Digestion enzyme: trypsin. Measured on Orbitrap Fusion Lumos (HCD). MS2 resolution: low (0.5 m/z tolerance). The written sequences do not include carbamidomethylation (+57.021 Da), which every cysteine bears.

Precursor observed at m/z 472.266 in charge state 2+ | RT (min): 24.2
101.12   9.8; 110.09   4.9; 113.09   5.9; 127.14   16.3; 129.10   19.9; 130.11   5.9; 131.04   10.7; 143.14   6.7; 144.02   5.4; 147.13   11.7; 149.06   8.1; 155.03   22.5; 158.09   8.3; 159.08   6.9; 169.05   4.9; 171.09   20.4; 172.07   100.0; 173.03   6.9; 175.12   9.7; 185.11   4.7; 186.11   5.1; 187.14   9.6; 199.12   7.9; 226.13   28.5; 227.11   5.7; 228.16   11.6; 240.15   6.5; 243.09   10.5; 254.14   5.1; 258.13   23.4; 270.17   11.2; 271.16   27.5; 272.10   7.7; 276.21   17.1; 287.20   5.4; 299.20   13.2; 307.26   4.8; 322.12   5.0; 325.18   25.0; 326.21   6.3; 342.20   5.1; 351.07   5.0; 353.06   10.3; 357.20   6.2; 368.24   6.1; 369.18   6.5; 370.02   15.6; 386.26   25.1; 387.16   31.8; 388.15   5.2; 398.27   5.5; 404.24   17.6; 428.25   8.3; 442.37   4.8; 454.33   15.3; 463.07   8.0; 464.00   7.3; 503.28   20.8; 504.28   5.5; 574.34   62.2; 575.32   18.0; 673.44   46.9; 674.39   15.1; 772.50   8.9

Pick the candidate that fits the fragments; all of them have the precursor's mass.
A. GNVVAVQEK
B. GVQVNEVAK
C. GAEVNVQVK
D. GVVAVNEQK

The answer is GNVVAVQEK, option A. Ion types: b and y; matched: 12 for A, 1 for B, 4 for C and 2 for D.

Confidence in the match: secure
Fragment matches:
129.10 → y1-18
147.13 → y1
155.03 → b2-17
172.07 → b2
243.09 → a3
254.14 → b3-17
258.13 → y2-18
271.16 → b3
276.21 → y2
342.20 → a4
386.26 → y3-18
387.16 → y3-17 or y7(2+)
404.24 → y3
503.28 → y4
504.28 → y4 iso1
574.34 → y5
575.32 → y5 iso1
673.44 → y6
674.39 → y6 iso1
772.50 → y7